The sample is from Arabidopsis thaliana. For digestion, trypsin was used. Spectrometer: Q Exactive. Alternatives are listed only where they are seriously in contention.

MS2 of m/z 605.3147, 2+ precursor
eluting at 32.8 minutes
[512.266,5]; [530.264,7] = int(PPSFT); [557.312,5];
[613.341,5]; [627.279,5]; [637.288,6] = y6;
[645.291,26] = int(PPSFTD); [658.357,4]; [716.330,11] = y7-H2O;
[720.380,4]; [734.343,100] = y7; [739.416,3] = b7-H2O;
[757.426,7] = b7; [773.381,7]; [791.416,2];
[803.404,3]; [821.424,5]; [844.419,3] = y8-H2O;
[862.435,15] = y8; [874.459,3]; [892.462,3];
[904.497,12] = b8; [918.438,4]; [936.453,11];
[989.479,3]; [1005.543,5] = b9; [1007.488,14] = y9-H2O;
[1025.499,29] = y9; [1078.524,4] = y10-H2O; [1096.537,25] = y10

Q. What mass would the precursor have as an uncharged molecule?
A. 1208.615 Da, i.e. (m/z − 1.00728) × 2.

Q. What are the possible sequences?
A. {"IAYKPPSFTDA": "99%"}

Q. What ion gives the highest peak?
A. The identity of the m/z 734.343 peak is y7: the last 7 residues (PPSFTDA), charge 1+.